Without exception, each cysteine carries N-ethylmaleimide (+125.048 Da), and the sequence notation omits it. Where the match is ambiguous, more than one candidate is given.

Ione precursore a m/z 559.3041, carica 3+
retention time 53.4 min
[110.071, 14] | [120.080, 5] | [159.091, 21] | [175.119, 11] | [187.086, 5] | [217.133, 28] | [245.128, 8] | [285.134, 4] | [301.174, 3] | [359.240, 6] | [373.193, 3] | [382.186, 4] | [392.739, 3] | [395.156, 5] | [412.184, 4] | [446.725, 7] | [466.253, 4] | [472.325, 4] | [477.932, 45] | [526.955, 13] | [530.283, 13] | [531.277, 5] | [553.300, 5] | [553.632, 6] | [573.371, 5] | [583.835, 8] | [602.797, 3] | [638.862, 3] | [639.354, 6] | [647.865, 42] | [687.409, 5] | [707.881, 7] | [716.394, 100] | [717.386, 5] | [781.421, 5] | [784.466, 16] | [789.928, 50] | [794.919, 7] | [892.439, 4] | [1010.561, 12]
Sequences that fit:
1. PFHQRPEPNTIALR (prob. 99%)
Mods: none
Molecular formula: C75H118N24O20
Theoretical neutral mass: 1674.8954 Da
Precursor mass error: -3.0 ppm
Explained intensity: 86%
Bonds covered: 11 of 13
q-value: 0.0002
Measured neutral mass: 1674.890 Da
Cleavage: one end was not made by the enzyme
Peak assignments: 110.071: imm H, 120.080: imm F, 175.119: y1, 217.133: a2, 245.128: b2, 285.134: internal FH, 359.240: y3, 373.193: b6-H2O++, 382.186: b3, 392.739: y7++, 446.725: b7++, 472.325: y4, 477.932: y12+++, 526.955: y13+++, 553.300: prec-H2O+++, 553.632: prec-NH3+++, 573.371: y5, 583.835: y10++, 602.797: b10++, 638.862: y11-H2O++, 639.354: y11-NH3++, 647.865: y11++, 687.409: y6, 707.881: y12-NH3++, 716.394: y12++, 781.421: y13-NH3++, 784.466: y7, 789.928: y13++, 892.439: b7, 1010.561: y9

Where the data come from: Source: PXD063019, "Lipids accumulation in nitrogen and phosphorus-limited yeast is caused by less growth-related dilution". Species listed for the study: Yarrowia lipolytica and Rhodotorula toruloides. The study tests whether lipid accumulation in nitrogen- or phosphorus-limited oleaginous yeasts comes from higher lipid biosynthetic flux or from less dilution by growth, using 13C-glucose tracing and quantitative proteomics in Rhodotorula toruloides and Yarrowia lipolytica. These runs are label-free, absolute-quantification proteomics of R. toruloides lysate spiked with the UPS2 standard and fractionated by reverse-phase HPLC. Sample conditions: strain: IFO0880; material: cells; method: label-free data-dependent acquisition, Orbitrap Fusion Lumos. Protease for the digest: trypsin. Spectra were acquired by HCD fragmentation.